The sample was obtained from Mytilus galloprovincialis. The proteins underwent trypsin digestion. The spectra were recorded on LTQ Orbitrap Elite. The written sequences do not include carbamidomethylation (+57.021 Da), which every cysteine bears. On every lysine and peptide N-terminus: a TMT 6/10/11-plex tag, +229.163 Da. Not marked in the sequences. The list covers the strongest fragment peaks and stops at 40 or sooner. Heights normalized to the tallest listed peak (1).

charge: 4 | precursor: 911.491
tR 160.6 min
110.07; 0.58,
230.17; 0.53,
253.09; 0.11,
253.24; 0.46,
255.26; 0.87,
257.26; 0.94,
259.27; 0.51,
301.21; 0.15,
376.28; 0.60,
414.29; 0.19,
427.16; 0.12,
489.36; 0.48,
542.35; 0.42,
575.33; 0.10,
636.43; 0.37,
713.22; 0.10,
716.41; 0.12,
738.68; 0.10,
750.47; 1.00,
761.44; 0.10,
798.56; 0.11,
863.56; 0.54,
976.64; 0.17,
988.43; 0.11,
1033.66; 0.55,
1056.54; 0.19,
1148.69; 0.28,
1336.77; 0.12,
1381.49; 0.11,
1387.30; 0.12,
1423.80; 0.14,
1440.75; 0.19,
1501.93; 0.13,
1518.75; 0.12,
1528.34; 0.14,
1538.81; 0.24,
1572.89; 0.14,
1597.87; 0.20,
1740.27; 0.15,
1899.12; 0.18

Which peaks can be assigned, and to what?
110.07 Imm-H; 230.17 cleaved tag; 253.09 internal-HD; 301.21 b1; 376.28 y1; 414.29 b2; 427.16 internal-SSHD; 489.36 y2; 542.35 b3; 636.43 y3; 750.47 y4; 863.56 y5; 976.64 y6; 1033.66 y7; 1148.69 y8; 1336.77 y10; 1423.80 y11; 1538.81 y12; 1597.87 b10

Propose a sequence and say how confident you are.
AIQPELKDEDPVSSHDSSTN(+0.98)GLINFIK 0.98